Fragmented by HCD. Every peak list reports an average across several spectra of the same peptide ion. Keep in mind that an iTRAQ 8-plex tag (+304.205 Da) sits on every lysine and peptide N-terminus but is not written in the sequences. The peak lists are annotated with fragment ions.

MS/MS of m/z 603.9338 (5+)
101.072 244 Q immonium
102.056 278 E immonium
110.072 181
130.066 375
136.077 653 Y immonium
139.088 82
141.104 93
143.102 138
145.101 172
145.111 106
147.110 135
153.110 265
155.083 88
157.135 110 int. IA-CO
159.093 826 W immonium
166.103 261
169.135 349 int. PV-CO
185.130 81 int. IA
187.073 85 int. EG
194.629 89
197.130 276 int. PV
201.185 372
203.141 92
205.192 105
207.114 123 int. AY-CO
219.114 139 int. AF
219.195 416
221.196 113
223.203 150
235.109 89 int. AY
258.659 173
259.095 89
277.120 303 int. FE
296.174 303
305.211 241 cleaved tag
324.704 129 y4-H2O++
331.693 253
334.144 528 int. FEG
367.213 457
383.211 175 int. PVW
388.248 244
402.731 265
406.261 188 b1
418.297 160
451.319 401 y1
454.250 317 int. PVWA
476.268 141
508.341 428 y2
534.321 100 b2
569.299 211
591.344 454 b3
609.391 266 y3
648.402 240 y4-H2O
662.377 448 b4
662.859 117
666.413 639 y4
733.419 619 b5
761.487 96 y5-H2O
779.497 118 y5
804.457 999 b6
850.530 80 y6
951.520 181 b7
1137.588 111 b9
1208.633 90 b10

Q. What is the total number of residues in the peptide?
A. Number of residues: 24.

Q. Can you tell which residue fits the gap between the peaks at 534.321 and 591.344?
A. They sit 57.023 apart, and that matches glycine (G) (residue mass 57.021).

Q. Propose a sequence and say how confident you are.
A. TQGAAAFEGAVIAYEPVWAIGTGK - 0.99